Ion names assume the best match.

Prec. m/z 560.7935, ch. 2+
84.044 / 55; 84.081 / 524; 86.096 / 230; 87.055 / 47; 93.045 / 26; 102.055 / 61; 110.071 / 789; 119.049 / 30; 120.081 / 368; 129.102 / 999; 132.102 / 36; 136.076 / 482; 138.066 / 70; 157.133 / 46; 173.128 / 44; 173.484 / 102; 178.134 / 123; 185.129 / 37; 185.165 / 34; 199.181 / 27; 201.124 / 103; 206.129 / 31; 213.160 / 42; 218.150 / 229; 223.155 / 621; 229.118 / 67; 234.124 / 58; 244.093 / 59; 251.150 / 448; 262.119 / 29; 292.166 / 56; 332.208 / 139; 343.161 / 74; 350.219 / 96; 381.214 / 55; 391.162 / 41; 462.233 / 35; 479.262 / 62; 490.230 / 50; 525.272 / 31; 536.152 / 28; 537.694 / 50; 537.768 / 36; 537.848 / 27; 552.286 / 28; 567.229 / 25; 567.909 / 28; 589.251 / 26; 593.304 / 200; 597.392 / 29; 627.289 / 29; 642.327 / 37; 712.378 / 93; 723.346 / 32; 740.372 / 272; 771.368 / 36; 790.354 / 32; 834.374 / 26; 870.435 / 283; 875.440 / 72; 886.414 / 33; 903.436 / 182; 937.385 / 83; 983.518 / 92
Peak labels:
84.044	imm. E-H2O
84.081	imm. K-NH3
86.096	imm. L/I
87.055	imm. N
102.055	imm. E
110.071	imm. H
120.081	imm. F
136.076	imm. Y
185.165	int. IV-CO
201.124	y2-NH3
213.160	int. IV
218.150	y2
223.155	a2
229.118	int. VE
234.124	int. NF-CO
244.093	int. EN
251.150	b2
262.119	int. NF
292.166	int. YK
332.208	b3-H2O
343.161	int. VEN
350.219	b3
381.214	y3
391.162	int. ENF
479.262	b4
490.230	int. VENF
552.286	parent-NH3^2+
593.304	b5
642.327	y5
712.378	a6
723.346	b6-NH3
740.372	b6
771.368	y6
870.435	y7
875.440	a7
886.414	b7-NH3
903.436	b7
983.518	y8
Interpretation: HIVENFYKA, high, 99%
Modifications: none
Chemical formula: C53H77N13O14
Matched intensity: 75%
Bond coverage: 7 of 8
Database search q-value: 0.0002
Protein match: Serine/threonine-protein phosphatase 4 regulatory subunit 3B (PPP4R3B, Q5MIZ7)
Residues: 654-662
Neutral mass: 1119.572 Da
Order not fixed by the main ion series: K8-A9

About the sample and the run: The analysed material came from Homo sapiens. Experimental condition: run type: fraction series; strain: SK-N-MC expressing HLA-A*02:01; material: cells; health: Ewing sarcoma; treatment: interferon gamma; dose: 100 IU/mL; time: 24 h; extract: HLA class I peptides (bb7.2 immunoprecipitation); fraction: 6. Keep in mind that nobody digested this sample with a protease before measuring it. The instrument was Orbitrap Fusion, and the fragmentation method was HCD.